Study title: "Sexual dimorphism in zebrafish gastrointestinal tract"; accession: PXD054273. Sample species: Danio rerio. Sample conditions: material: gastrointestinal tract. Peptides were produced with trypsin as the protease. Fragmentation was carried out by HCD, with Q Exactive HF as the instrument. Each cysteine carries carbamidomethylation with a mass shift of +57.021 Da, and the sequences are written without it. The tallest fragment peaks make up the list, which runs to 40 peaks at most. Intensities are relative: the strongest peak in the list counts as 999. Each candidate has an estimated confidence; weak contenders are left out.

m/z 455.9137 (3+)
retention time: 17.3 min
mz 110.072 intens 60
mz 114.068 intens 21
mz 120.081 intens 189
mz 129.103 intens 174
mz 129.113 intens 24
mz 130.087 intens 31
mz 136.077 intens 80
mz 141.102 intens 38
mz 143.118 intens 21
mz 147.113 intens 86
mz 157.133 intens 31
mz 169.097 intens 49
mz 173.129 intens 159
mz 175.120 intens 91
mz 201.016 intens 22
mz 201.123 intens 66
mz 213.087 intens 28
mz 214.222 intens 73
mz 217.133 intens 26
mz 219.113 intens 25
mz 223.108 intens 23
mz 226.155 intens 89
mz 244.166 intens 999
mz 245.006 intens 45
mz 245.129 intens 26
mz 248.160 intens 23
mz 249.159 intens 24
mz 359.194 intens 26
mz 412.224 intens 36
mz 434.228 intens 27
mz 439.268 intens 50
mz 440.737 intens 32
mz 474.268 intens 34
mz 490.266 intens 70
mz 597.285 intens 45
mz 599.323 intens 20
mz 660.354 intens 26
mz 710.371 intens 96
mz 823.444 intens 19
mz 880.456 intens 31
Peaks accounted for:
immonium H	110.072
immonium F	120.081
y1-H2O	129.103
y1-NH3	130.087
a2	141.102
y1	147.113
b2	169.097
y2	248.160
y3-NH3	359.194
y8^2+	412.224
y9^2+	440.737
y10^2+	490.266
y12^2+	599.323
y8	823.444
y9	880.456
Candidate sequences:
  APFAVGPGHGVQTK (probable)
Modified residues: none
Molecular formula: C62H96N18O17
Monoisotopic mass: 1364.7201 Da
Error: -0.6 ppm
Share of listed intensity explained: 29%
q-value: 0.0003
Protein's organism: Danio rerio
Stretches of unproven order: A1-P2, F3-A4, P7-Q12